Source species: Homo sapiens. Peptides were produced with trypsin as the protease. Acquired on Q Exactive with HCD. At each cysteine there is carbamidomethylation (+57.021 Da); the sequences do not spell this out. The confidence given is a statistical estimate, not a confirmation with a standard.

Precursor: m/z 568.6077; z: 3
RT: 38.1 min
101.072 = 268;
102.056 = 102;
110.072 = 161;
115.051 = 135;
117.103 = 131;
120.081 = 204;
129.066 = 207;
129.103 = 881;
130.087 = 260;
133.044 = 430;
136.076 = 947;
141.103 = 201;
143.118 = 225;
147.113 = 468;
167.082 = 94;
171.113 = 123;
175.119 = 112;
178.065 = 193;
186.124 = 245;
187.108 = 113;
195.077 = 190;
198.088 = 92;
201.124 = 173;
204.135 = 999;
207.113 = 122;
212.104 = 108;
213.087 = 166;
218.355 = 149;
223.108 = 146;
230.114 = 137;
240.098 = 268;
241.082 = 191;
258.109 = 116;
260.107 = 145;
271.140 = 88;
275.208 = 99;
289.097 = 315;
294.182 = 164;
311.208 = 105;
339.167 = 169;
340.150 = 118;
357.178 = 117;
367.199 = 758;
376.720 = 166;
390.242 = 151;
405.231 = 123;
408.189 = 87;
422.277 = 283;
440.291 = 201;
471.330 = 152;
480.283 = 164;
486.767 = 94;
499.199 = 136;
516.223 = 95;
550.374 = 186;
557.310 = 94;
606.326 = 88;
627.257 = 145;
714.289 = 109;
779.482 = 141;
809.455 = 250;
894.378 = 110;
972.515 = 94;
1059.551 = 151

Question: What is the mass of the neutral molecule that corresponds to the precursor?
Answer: (m/z − 1.00728) × 3 = 1702.801 Da.

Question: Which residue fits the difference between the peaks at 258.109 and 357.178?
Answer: Peak-to-peak difference 99.069; matches valine (V), residue mass 99.068.

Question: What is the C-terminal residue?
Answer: K, lysine.

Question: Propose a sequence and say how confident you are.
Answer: QEVCQSYK[+114.0429]SLYGK, probability 99%

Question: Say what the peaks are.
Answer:
y1 +K 147.113
y2 +G 204.135
y3 +Y 367.199
y4 +L 480.283
y6 +K[+114.0429]S 809.455
y6^2 405.231
y7 +Y 972.515
y7^2 486.767
y8 +S 1059.551
b2 +QE 258.109
b3 +V 357.178
y1-H2O 129.103
y1-NH3 130.087
y2-H2O 186.124
y2-NH3 187.108
b2-H2O 240.098
b2-NH3 241.082
b3-H2O 339.167
b3-NH3 340.150
b4-H2O 499.199
b5-H2O 627.257
b6-H2O 714.289
a1 101.072
a2 230.114
int(SL) 201.124
int(VC) 260.107
int(CQ) 289.097
int(YK[+114.0429]SL) 606.326
imm(E) 102.056
imm(C(cam)) 133.044
imm(Y) 136.076

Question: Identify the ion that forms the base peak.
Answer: At m/z 204.135: y2, corresponding to the last 2 residues (GK), charge 1+.

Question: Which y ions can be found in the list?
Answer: y1, y2, y3, y4, y6, y7 and y8.

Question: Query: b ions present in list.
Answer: b2 and b3.